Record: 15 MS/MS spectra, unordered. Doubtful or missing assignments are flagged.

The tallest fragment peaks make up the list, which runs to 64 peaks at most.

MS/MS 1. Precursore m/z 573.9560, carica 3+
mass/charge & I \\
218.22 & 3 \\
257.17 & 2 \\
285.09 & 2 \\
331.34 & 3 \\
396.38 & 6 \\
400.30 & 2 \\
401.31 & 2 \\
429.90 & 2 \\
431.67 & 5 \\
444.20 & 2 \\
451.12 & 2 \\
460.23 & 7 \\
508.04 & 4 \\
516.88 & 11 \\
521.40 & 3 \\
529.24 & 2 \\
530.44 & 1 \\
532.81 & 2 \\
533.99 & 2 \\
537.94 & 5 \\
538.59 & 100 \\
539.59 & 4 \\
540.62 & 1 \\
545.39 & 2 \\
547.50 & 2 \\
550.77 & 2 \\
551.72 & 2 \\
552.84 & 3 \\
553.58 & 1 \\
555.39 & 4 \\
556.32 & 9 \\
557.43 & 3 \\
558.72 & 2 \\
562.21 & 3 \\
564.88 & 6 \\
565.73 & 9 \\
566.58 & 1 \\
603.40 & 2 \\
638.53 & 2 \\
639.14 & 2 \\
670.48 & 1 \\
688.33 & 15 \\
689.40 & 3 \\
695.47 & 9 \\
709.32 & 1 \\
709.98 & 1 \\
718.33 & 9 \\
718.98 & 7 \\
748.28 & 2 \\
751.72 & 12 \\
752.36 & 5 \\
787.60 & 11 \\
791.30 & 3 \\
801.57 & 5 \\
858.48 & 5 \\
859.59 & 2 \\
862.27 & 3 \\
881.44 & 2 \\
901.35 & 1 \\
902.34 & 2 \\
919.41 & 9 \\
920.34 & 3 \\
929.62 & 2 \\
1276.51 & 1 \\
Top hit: (+57.02)-NLTEEM(+15.99)AGLDEIIAK, probability 0.70 / something unlisted, probability 0.30
What each peak is: y2 at 218.22, y3 at 331.34, y4 at 444.20, y6 at 688.33, y7 at 801.57, y7²⁺ at 401.31, y8 at 858.48, y10²⁺ at 538.59, y13²⁺ at 718.33, b2 at 285.09, b6 at 791.30, b7 at 862.27, b7²⁺ at 431.67, b8 at 919.41, b8²⁺ at 460.23, b9²⁺ at 516.88, b12²⁺ at 695.47, b13²⁺ at 751.72, b14²⁺ at 787.60, y5-H2O at 555.39, y5-NH3 at 556.32, b10-H2O²⁺ or b10-NH3²⁺ at 565.73, y5-NH3+i at 557.43, y6+i at 689.40, y8+i at 859.59, b8+i at 920.34

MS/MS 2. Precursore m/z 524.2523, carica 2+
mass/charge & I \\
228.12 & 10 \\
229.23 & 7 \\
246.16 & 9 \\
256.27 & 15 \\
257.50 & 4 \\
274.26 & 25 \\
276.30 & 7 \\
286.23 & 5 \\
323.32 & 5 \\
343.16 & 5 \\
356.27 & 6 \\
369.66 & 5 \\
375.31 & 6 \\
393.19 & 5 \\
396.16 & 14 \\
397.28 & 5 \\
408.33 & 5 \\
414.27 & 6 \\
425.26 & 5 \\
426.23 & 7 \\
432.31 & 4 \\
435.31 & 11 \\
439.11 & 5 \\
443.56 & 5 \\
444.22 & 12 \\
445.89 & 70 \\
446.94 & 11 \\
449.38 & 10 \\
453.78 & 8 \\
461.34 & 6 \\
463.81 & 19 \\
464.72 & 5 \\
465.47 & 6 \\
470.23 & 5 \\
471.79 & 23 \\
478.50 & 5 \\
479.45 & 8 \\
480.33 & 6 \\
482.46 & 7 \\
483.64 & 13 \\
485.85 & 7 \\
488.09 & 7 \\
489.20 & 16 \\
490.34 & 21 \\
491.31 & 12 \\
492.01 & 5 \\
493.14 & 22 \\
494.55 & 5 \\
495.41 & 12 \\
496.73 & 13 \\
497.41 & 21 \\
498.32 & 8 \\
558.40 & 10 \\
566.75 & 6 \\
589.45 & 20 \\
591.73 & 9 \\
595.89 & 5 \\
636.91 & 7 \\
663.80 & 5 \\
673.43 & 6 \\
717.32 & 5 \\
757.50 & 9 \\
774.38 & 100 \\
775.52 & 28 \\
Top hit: (+57.02)-SEGQVDVEK, probability 0.50 / SE(+57.02)GQVDVEK, probability 0.15 / something unlisted, probability 0.35
Too few site-determining ions to place the modification firmly.
What each peak is (first sequence): y2 at 276.30, y3 at 375.31, y4 at 490.34, y5 at 589.45, y7 at 774.38, b2 at 274.26, b5 at 558.40, b6 at 673.43, y7-NH3 at 757.50, b2-H2O at 256.27, a2 at 246.16, y7+i at 775.52

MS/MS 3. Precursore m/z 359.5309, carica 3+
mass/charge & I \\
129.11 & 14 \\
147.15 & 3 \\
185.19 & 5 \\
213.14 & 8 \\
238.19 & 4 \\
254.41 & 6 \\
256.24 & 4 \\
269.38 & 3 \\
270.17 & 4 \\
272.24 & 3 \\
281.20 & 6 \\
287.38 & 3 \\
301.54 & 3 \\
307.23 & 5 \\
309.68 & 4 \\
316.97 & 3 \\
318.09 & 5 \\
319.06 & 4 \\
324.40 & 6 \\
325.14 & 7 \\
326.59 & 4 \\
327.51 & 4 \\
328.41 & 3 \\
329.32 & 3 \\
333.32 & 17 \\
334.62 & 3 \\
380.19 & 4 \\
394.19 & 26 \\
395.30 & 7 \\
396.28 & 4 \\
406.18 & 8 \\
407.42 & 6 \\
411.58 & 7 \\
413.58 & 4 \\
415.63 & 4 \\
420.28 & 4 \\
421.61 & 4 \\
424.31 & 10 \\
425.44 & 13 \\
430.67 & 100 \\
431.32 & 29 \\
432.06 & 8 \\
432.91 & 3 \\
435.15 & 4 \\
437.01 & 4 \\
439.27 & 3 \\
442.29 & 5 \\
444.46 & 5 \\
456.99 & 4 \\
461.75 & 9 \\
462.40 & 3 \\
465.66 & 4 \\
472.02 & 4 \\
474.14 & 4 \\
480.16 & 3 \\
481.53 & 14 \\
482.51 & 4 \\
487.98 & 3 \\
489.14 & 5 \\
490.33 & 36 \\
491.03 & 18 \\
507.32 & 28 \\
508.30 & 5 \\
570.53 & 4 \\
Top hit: PGTSVKISC(+57.02)K, probability 0.80 / PGTSVKLSC(+57.02)K, probability 0.20
The sequence fits with Ile and with Leu.
What each peak is (first sequence): y1 at 147.15, y2 at 307.23, y3 at 394.19, y4 at 507.32, y8²⁺ at 461.75, y9²⁺ at 490.33, b5 at 442.29, y1-H2O at 129.11, b5-H2O at 424.31, b7-H2O²⁺ at 333.32, y3+i at 395.30, y4+i at 508.30

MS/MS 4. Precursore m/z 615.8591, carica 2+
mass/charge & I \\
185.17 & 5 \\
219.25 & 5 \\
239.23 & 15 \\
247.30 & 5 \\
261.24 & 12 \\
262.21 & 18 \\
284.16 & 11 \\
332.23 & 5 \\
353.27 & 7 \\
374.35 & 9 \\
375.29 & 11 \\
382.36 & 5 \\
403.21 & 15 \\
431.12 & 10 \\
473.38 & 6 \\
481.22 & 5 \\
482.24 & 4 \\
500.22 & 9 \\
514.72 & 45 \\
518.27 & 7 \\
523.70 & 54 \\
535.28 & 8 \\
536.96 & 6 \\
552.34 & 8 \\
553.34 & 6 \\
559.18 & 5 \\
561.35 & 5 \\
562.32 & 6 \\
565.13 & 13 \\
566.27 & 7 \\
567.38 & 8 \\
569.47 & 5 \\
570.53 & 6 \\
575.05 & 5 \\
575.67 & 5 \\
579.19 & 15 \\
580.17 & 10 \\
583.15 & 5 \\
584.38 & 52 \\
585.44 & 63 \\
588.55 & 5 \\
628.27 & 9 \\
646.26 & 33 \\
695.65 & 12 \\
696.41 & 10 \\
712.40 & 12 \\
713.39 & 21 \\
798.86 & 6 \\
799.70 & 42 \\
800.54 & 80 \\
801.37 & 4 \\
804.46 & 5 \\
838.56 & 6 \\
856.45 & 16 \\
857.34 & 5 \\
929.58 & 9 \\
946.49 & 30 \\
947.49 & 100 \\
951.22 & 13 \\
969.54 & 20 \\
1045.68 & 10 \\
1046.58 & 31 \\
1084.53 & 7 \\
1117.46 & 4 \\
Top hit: LAVFSQPIIN(+0.98)K, probability 0.99
What each peak is: y2 at 262.21, y3 at 375.29, y5 at 585.44, y6 at 713.39, y7 at 800.54, y8 at 947.49, y9 at 1046.58, y9²⁺ at 523.70, y10 at 1117.46, b2 at 185.17, b3 at 284.16, b4 at 431.12, b5 at 518.27, b6 at 646.26, b8 at 856.45, b9 at 969.54, b10 at 1084.53, y5-H2O at 567.38, y8-H2O at 929.58, b5-H2O at 500.22, b6-H2O at 628.27, b8-H2O at 838.56, a4 at 403.21, y7+i at 801.37, b8+i at 857.34

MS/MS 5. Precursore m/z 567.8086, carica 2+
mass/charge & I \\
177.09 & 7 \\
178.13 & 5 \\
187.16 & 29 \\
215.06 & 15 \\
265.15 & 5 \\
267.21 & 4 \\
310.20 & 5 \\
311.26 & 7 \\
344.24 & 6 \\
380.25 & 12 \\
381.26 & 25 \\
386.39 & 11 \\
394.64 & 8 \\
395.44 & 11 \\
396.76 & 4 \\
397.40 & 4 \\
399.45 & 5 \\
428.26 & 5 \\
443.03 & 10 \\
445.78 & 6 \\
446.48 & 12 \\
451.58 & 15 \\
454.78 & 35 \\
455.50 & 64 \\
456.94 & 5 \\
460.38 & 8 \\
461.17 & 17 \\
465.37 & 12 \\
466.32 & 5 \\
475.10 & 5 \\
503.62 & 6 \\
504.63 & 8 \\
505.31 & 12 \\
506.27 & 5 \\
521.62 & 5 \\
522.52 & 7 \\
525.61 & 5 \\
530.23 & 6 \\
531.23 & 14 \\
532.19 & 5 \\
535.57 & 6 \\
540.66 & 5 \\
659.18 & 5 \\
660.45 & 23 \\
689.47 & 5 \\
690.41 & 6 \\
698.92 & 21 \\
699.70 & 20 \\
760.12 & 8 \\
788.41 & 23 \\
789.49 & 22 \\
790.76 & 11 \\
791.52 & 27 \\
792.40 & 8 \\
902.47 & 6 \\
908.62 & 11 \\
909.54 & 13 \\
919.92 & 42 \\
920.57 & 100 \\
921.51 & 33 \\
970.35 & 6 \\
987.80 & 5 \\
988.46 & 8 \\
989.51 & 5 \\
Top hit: TIQ(+0.98)MLTEAVK, probability 0.98
What each peak is: y4 at 446.48, y6 at 660.45, y7 at 791.52, y8 at 920.57, b2 at 215.06, b3 at 344.24, b6 at 689.47, b9 at 988.46, y4-H2O at 428.26, y8-H2O at 902.47, a2 at 187.16, y7+i at 792.40, y8+i at 921.51, b9+i at 989.51

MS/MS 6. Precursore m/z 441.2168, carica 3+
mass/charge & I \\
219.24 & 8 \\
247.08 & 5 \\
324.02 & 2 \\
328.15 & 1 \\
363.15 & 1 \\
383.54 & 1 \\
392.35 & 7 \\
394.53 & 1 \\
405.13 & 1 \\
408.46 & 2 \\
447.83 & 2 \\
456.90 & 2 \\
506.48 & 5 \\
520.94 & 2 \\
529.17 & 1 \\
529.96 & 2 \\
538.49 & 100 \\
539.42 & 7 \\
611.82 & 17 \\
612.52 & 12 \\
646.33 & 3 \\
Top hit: VFYQ(+0.98)HPNLM(+15.99)R, probability 0.98
What each peak is: y5 at 646.33, y5²⁺ at 324.02, y8²⁺ at 538.49, y9²⁺ at 611.82, b2 at 247.08, y7-H2O²⁺ at 447.83, a2 at 219.24

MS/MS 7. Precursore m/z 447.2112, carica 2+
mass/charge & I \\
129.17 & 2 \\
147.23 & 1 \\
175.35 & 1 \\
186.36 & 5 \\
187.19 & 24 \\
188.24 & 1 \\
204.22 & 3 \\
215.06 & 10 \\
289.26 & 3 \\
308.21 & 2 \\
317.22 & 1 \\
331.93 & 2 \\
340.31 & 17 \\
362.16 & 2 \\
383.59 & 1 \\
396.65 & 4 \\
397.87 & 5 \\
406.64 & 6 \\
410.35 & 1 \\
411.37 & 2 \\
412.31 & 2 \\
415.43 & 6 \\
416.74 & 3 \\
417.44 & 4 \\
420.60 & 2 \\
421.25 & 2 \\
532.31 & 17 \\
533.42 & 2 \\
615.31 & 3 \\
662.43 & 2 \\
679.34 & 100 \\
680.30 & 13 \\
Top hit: TIM(+15.99)DQNR, probability 0.99
What each peak is: y2 at 289.26, y3 at 417.44, y4 at 532.31, y5 at 679.34, y5²⁺ at 340.31, y6²⁺ at 396.65, b2 at 215.06, y5-NH3 at 662.43, a2 at 187.19, y4+i at 533.42, y5+i at 680.30

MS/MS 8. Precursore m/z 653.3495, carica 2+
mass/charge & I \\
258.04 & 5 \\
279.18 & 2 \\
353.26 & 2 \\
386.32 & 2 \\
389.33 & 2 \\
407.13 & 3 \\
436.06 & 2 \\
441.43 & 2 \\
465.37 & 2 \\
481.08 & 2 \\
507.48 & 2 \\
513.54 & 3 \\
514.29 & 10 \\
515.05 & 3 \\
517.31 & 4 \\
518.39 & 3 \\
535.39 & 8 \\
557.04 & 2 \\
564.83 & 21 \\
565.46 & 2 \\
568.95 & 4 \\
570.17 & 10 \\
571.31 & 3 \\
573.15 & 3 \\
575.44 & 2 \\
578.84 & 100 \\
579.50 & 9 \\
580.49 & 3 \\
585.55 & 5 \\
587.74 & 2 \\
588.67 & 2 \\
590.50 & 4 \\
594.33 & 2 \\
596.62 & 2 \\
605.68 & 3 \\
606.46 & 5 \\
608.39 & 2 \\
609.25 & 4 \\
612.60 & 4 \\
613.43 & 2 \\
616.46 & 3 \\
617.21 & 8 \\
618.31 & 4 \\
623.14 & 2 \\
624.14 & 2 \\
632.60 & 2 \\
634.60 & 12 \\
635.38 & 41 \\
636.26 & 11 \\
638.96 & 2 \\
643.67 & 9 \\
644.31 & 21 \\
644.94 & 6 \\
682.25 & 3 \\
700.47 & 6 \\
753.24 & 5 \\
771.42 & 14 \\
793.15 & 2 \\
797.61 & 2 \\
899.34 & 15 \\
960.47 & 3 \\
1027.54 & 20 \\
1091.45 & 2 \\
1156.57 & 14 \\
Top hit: TLMLQIAKQEM, probability 0.99
What each peak is: y2 at 279.18, y3 at 407.13, y4 at 535.39, y8 at 960.47, b6 at 700.47, b7 at 771.42, b8 at 899.34, b9 at 1027.54, b9²⁺ at 514.29, b10 at 1156.57, b10²⁺ at 578.84, y4-H2O at 517.31, b6-H2O at 682.25, precursor-H2O²⁺ at 644.31

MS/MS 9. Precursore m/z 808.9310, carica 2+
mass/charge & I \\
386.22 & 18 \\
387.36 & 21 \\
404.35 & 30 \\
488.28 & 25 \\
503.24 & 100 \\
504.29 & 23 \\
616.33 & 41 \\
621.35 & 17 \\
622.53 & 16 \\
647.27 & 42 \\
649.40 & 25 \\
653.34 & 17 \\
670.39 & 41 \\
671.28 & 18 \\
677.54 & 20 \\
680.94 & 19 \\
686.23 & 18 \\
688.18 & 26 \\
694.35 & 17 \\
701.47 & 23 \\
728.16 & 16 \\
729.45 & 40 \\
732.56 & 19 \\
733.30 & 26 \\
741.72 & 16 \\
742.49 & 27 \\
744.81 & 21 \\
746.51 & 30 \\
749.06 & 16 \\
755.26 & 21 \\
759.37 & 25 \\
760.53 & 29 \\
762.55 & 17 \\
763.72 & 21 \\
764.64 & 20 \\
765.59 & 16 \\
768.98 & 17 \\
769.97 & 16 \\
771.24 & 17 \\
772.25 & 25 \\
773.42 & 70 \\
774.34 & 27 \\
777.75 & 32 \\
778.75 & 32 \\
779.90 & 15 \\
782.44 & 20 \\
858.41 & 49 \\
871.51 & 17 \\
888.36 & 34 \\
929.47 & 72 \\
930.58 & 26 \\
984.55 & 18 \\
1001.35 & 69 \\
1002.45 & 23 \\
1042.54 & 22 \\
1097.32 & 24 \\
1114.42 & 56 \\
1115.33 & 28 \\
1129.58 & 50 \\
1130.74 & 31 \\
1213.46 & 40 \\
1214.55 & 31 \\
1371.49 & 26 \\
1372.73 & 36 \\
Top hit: (+57.02)-TSGGQSLAELIVQEK, probability 0.70 / something unlisted, probability 0.30
What each peak is: y4 at 503.24, y5 at 616.33, y6 at 729.45, y7 at 858.41, y8 at 929.47, y9 at 1042.54, y10 at 1129.58, b5 at 488.28, b7 at 688.18, b8 at 759.37, b9 at 888.36, b10 at 1001.35, b11 at 1114.42, b12 at 1213.46, y4+i at 504.29, y8+i at 930.58, b10+i at 1002.45, b11+i at 1115.33, y10+i at 1130.74, b12+i at 1214.55

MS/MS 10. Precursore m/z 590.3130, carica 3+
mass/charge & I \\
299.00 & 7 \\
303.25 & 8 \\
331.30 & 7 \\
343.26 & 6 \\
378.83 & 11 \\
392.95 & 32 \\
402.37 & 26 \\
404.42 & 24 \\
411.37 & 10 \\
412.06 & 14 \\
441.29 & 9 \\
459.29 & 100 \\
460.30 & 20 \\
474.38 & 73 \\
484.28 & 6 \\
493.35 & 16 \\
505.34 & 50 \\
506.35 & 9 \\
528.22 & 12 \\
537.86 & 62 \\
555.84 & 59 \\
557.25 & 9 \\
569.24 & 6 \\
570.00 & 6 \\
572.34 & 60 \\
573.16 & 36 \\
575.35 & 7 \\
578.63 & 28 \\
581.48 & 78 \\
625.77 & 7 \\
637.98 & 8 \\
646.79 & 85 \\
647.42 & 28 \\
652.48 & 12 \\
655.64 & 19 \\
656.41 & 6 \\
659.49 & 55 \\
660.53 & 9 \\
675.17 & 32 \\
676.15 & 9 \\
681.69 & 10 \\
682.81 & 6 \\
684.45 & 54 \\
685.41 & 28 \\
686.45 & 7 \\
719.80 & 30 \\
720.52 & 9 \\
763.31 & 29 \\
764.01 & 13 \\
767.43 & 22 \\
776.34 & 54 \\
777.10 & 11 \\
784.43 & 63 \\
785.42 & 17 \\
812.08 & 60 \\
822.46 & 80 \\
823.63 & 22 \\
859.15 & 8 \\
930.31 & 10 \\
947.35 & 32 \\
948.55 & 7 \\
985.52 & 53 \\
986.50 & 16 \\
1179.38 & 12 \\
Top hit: (+57.02)-GQSVQQVYYSIGALAK, probability 0.45 / something unlisted, probability 0.55
What each peak is: y3 at 331.30, y4 at 402.37, y5 at 459.29, y6 at 572.34, y7 at 659.49, y8 at 822.46, y9 at 985.52, y9²⁺ at 493.35, y13²⁺ at 720.52, y14²⁺ at 764.01, b5 at 557.25, b6²⁺ at 343.26, b7 at 784.43, b8 at 947.35, b8²⁺ at 474.38, b9²⁺ at 555.84, b12²⁺ at 684.45, b13²⁺ at 719.80, b14²⁺ at 776.34, b15²⁺ at 812.08, y5-H2O at 441.29, y9-H2O²⁺ at 484.28, b11-H2O²⁺ at 646.79, b14-H2O²⁺ or b7-NH3 at 767.43, y5+i at 460.30, y7+i at 660.53, b7+i at 785.42, y8+i at 823.63, y9+i at 986.50

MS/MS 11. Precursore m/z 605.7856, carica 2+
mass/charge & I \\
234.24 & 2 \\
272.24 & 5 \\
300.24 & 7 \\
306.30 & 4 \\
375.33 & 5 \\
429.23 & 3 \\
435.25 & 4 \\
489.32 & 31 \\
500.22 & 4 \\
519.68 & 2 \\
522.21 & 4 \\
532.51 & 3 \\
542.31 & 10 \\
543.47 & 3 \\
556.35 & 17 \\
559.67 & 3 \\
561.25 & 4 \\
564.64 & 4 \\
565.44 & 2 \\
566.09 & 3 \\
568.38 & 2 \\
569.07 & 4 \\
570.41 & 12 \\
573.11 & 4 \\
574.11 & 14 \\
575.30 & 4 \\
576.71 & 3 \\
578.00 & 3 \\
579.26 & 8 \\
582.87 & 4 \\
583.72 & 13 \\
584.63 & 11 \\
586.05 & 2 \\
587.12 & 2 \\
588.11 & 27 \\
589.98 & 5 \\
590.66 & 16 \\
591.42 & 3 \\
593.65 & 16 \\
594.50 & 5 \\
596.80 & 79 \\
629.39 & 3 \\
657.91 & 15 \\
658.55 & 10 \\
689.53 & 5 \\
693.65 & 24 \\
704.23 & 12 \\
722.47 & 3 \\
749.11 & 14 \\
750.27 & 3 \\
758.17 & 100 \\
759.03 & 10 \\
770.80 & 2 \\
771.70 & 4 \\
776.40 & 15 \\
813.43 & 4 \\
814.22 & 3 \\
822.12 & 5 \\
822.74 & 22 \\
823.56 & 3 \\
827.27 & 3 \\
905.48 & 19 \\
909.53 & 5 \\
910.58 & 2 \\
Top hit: (+57.02)-M(+15.99)TESSLPSASK, probability 0.50 / something unlisted, probability 0.50
What each peak is: y2 at 234.24, y5 at 489.32, y7 at 689.53, y8 at 776.40, y9 at 905.48, b2 at 306.30, b3 at 435.25, b4 at 522.21, b6 at 722.47, b6-H2O at 704.23, precursor-H2O²⁺ at 596.80

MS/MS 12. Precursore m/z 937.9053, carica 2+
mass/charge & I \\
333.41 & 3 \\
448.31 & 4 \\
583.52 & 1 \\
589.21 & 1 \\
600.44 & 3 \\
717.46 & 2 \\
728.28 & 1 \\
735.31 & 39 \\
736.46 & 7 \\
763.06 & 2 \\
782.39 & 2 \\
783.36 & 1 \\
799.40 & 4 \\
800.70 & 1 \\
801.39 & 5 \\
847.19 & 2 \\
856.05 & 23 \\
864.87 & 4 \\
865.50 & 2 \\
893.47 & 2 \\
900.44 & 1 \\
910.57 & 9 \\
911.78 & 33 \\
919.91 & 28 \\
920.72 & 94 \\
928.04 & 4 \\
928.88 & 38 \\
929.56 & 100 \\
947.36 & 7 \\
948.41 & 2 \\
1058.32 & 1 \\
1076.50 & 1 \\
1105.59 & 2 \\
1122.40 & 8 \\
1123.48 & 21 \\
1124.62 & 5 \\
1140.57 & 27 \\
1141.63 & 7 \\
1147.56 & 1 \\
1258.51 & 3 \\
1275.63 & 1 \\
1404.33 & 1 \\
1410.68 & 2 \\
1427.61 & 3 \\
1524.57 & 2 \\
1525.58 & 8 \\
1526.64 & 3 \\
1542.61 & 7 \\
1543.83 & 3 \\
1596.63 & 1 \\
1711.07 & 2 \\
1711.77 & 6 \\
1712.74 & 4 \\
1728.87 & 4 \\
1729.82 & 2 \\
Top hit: (+57.02)-QREEQAEPDGTEDADK, probability 0.45 / QRE(+57.02)EQAEPDGTEDADK, probability 0.10 / QREE(+57.02)QAEPDGTEDADK, probability 0.05 / something unlisted, probability 0.40
Too few site-determining ions to place the modification firmly.
What each peak is (first sequence): y3 at 333.41, y4 at 448.31, y7 at 735.31, y9 at 947.36, b4 at 600.44, b6 at 799.40, b9 at 1140.57, b12 at 1427.61, b13 at 1542.61, b15 at 1728.87, b15²⁺ at 864.87, y12-NH3 at 1258.51, b6-NH3 at 782.39, b7-H2O at 910.57, b9-H2O at 1122.40, b9-NH3 at 1123.48, b12-NH3 at 1410.68, b13-NH3 at 1525.58, b15-NH3 at 1711.77, b15-H2O²⁺ at 856.05, precursor-H2O²⁺ at 928.88, y7+i at 736.46, b6-NH3+i at 783.36, y9+i at 948.41, b9-NH3+i at 1124.62, b9+i at 1141.63, b13-NH3+i at 1526.64, b15-NH3+i at 1712.74, b15+i at 1729.82

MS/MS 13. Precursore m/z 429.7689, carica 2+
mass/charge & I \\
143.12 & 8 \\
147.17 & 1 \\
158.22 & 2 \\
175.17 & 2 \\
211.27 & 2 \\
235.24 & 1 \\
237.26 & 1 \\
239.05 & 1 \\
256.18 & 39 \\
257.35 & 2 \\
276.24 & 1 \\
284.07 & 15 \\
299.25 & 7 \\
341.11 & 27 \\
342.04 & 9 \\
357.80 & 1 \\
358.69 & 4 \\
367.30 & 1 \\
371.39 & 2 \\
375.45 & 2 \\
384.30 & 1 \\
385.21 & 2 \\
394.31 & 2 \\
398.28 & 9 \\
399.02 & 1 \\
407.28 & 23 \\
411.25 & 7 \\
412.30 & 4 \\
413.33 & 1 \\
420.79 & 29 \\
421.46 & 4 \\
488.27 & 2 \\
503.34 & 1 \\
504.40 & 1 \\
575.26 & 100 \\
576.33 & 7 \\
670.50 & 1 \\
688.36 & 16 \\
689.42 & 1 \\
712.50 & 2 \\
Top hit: (+57.02)-LLSLVEK, probability 0.85 / something unlisted, probability 0.15
What each peak is: y4 at 488.27, y5 at 575.26, y6 at 688.36, b2 at 284.07, a1 at 143.12, a2 at 256.18, precursor-H2O²⁺ at 420.79, y5+i at 576.33, y6+i at 689.42

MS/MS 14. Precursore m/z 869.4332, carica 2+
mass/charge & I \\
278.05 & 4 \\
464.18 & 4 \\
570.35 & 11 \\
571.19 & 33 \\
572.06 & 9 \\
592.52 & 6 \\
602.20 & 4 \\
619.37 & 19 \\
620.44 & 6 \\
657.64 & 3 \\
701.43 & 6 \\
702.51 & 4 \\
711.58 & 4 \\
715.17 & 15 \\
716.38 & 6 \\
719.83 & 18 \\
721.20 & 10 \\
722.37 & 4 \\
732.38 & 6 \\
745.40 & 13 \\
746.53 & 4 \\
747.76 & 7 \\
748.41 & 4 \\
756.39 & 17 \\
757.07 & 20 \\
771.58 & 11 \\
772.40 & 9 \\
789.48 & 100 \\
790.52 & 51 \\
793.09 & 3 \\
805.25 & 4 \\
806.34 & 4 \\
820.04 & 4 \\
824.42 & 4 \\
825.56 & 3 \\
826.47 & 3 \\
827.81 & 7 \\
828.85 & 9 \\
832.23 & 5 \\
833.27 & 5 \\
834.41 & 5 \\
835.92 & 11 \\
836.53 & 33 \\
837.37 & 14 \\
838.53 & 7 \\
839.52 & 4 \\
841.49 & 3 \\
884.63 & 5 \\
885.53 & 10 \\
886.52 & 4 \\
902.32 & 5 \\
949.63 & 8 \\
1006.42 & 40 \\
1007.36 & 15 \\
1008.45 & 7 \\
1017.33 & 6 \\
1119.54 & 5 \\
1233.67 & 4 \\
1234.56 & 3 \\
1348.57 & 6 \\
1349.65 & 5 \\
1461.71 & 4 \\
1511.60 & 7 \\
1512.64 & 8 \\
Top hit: IIYNN(+0.98)LGIDEGAWMK, probability 0.50 / IIYN(+0.98)NLGIDEGAWMK, probability 0.45
Too few site-determining ions to place the modification firmly.
What each peak is (first sequence): y2 at 278.05, y3 at 464.18, y6 at 721.20, y7 at 836.53, y8 at 949.63, y9 at 1006.42, y10 at 1119.54, y12 at 1348.57, y13 at 1511.60, y13²⁺ at 756.39, b5 at 619.37, b6 at 732.38, b7 at 789.48, b8 at 902.32, b5-NH3 at 602.20, b6-NH3 at 715.17, b7-H2O at 771.58, b8-H2O at 884.63, b8-NH3 at 885.53, b5+i at 620.44, y6+i at 722.37, b7+i at 790.52, y7+i at 837.37, b8-NH3+i at 886.52, y9+i at 1007.36, y12+i at 1349.65, y13+i at 1512.64

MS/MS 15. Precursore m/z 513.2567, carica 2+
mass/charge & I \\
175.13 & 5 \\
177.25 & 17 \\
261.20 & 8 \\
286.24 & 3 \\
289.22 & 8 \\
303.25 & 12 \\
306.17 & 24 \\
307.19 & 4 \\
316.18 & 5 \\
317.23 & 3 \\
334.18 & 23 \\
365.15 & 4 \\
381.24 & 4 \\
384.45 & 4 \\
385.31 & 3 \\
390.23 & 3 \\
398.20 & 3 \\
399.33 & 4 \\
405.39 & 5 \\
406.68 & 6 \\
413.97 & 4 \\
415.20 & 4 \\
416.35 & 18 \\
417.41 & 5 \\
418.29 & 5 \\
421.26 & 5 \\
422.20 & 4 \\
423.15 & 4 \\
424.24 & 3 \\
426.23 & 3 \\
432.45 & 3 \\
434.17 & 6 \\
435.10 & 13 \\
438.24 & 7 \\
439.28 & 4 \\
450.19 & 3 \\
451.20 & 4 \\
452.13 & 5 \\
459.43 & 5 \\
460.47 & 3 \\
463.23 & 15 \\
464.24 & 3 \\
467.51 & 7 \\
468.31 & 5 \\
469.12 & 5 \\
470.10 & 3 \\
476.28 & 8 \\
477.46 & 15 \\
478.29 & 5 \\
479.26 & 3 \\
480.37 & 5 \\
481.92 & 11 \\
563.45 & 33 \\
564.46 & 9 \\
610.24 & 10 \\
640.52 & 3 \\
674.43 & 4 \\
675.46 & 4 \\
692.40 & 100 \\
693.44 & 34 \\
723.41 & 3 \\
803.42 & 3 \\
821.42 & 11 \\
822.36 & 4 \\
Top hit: (+57.02)-FEEFLQR, probability 0.70 / something unlisted, probability 0.30
What each peak is: y1 at 175.13, y2 at 303.25, y3 at 416.35, y4 at 563.45, y5 at 692.40, y6 at 821.42, b2 at 334.18, b3 at 463.23, b4 at 610.24, b5 at 723.41, y2-NH3 at 286.24, y5-H2O at 674.43, y6-H2O at 803.42, b2-H2O at 316.18, a1 at 177.25, a2 at 306.17, a3 at 435.10, y3+i at 417.41, b3+i at 464.24, y4+i at 564.46, y5+i at 693.44, y6+i at 822.36

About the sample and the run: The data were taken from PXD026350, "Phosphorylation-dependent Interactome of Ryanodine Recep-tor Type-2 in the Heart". The sample was prepared from Mus musculus. The study maps proteins that bind the cardiac ryanodine receptor RyR2 in mouse ventricles and asks how phosphorylation at serine 2814 changes these interactions. Wild-type ventricular lysates were pulled down with anti-RyR2 antibody, IgG isotype control or beads only. Parallel anti-RyR2 pull-downs were done from wild-type, S2814A (non-phosphorylatable) and S2814D (phosphomimetic) knock-in mice. Protease: trypsin. Run on LTQ Orbitrap Discovery, fragmented with CID. Fragment tolerance: 0.5 m/z.